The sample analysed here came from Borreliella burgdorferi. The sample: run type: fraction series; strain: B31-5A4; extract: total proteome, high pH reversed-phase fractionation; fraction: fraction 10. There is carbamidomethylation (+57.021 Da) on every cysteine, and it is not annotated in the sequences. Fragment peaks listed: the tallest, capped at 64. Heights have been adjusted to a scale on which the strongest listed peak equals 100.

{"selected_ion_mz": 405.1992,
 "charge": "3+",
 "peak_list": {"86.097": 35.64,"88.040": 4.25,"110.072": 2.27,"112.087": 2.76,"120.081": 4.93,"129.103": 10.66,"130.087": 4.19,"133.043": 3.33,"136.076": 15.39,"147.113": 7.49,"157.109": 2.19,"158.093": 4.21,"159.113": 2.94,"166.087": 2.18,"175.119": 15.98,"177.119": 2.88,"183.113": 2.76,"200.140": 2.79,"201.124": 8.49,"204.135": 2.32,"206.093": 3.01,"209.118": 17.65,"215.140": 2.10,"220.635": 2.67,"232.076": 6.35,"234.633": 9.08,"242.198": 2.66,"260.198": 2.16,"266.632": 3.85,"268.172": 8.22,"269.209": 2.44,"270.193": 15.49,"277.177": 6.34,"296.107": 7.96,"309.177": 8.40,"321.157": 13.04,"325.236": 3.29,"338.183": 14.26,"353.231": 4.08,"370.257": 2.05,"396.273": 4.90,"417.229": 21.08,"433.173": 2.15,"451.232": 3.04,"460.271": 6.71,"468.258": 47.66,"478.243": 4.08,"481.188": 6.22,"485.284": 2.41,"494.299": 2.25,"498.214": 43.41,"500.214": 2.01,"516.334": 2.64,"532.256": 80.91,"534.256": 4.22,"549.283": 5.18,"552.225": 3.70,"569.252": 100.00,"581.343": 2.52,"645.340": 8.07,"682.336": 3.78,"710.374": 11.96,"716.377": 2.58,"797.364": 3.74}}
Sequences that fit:
1. RLM[Oxidation]DIACYR - secure, 99%
Precursor error: +1.2 ppm
Observed mass: 1212.576 Da
Residues the ladder does not order: R1-L2
Explained peaks: {"175.119": "y(1)", "338.183": "y(2)", "498.214": "y(3)", "569.252": "y(4)", "682.336": "y(5)", "797.364": "y(6)", "270.193": "b(2)", "417.229": "b(3)", "209.118": "b(3)^2", "532.256": "b(4)", "266.632": "b(4)^2", "645.340": "b(5)", "716.377": "b(6)", "157.109": "y(1)-18", "158.093": "y(1)-17", "321.157": "y(2)-17", "481.188": "y(3)-17", "552.225": "y(4)-17", "353.231": "b(3)-64", "468.258": "b(4)-64", "581.343": "b(5)-64", "242.198": "a(2)", "232.076": "int(AC)", "86.097": "imm. L/I", "88.040": "imm. D", "112.087": "imm. R-17", "133.043": "imm. C(cam)", "136.076": "imm. Y"}